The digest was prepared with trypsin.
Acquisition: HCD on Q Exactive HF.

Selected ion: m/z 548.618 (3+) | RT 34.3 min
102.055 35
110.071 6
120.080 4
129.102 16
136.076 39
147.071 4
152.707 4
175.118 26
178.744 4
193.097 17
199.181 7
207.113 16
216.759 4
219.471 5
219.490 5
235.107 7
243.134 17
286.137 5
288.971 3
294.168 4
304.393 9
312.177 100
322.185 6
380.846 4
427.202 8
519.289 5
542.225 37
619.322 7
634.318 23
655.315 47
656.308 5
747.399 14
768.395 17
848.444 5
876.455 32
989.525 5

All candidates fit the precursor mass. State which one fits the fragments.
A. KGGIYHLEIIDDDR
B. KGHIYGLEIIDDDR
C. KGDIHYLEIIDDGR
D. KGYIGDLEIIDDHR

D, that is, KGYIGDLEIIDDHR. Series b and y, matched ions: 2 for A, 1 for B, 1 for C and 10 for D.

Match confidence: 99%
Peak annotations: 102.055 = E immonium, 110.071 = H immonium, 136.076 = Y immonium, 175.118 = y1, 243.134 = internal LE, 286.137 = internal IGD, 294.168 = y2-H2O, 312.177 = y2, 427.202 = y3, 519.289 = b5, 542.225 = y4, 634.318 = b6, 655.315 = y5, 747.399 = b7, 768.395 = y6, 989.525 = b9